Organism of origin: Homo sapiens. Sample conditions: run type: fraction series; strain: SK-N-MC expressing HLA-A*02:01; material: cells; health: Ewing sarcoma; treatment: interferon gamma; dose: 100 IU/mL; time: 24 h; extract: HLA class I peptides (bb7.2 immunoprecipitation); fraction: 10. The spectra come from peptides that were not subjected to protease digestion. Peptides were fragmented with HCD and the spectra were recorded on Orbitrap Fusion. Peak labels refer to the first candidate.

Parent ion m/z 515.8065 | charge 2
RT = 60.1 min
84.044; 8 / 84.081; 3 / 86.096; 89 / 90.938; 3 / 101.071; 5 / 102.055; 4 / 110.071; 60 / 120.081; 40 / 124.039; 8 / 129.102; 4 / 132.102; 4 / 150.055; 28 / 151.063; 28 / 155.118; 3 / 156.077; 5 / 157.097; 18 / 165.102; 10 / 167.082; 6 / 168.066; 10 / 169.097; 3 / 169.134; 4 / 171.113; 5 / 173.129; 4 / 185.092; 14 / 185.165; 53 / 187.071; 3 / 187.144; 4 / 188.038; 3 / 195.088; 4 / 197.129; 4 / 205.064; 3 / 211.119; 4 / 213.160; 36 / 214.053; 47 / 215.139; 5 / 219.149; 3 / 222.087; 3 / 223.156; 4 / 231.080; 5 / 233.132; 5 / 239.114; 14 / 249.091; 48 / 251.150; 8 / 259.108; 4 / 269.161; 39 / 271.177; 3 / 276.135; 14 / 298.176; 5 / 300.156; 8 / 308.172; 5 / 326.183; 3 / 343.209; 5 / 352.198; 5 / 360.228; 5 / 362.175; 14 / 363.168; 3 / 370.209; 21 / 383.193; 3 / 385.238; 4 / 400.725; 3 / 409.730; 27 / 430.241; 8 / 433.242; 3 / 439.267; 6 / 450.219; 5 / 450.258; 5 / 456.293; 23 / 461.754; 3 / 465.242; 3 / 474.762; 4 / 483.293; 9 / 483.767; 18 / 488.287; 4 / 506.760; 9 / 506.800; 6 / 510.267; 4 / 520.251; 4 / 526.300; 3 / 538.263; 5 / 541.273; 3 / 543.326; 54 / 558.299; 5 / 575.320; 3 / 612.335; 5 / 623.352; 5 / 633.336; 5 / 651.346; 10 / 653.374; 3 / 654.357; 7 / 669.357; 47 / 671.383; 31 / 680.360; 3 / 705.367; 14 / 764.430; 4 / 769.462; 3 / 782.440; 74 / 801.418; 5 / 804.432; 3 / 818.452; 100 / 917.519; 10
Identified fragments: 84.044 -> imm Q-NH3, 86.096 -> imm L/I, 101.071 -> imm Q, 120.081 -> imm F, 132.102 -> y1, 157.097 -> int. SP-CO, 167.082 -> int. SP-H2O, 169.097 -> int. PA, 185.092 -> int. SP, 185.165 -> a2, 213.160 -> b2, 271.177 -> y2-NH3, 276.135 -> int. FQ, 360.228 -> b3, 363.168 -> int. FQS, 400.725 -> y7-H2O²⁺, 409.730 -> y7²⁺, 439.267 -> y4-NH3, 450.258 -> b8²⁺, 456.293 -> y4, 488.287 -> b4, 506.800 -> parent-H2O²⁺, 526.300 -> y5-NH3, 543.326 -> y5, 575.320 -> b5, 653.374 -> y6-H2O, 654.357 -> b6-H2O, 671.383 -> y6, 801.418 -> y7-NH3, 818.452 -> y7, 917.519 -> y8
Suggested sequence: IVFQSPARI
How sure: near certain
Next best: none
Mods: none
Calculated mass: 1029.5971 Da
Precursor error: +1.3 ppm
Bonds covered: 6 of 8
Source protein: ATP-dependent DNA/RNA helicase DHX36 (DHX36, Q9H2U1)
Organism: Homo sapiens
Neutral mass: 1029.598 Da
Residues whose order the peaks leave open: P6-R8
Likely co-fragmented peptide: TM(ox)LGEITHL [z=2] - 249.091 -> b2, 269.161 -> y2, 362.175 -> b3, 370.209 -> y3, 483.293 -> y4, 612.335 -> y5, 669.357 -> y6, 782.440 -> y7